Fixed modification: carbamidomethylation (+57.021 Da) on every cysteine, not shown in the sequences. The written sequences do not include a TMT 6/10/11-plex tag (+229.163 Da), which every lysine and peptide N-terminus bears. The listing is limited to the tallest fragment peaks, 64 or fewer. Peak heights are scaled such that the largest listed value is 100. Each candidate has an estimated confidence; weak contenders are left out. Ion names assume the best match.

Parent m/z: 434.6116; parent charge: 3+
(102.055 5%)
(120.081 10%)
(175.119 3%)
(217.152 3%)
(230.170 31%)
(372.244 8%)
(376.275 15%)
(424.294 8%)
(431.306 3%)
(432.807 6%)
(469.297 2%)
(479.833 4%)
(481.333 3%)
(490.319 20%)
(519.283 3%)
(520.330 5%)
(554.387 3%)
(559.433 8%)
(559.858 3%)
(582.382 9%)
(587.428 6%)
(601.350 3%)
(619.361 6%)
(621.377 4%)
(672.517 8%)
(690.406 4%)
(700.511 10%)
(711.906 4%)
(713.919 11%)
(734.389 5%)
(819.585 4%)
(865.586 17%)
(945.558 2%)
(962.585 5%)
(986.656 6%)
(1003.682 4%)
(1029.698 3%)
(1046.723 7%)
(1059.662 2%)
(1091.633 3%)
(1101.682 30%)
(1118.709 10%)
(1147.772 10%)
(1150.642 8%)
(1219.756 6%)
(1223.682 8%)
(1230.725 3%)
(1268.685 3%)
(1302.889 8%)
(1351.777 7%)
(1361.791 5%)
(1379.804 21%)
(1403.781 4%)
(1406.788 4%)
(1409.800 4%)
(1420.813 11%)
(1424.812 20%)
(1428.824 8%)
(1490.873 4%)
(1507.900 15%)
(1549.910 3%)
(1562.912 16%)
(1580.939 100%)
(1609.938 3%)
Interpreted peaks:
m/z 230.170: intact tag
m/z 376.275: y_1
m/z 582.382: b_4
m/z 372.244: b_2
m/z 520.330: y_3
m/z 621.377: y_4
m/z 554.387: a_4
m/z 217.152: y_2++
m/z 469.297: b_3
Top candidate: AAPLVTSGK, good, 90%
Modified residues: only the fixed ones | Chemical formula: C53[13C]8H106N12[15N]2O16 | Theoretical neutral mass: 1300.8120 Da | Intensity explained: 14% | Bond coverage: 7 of 8 | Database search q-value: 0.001 | Species: Homo sapiens

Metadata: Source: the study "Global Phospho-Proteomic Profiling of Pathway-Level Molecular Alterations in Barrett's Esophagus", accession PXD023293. The analysed material came from Homo sapiens. Recorded for this sample: material: esophageal biopsy; multiplexed: Barrett's esophagus, paired adjacent normal and non-Barrett's control biopsies. Peptides were generated by digestion with trypsin. Source instrument: Q Exactive HF-X. Processing: isotope clusters collapsed and converted to charge 1; other peaks left as measured.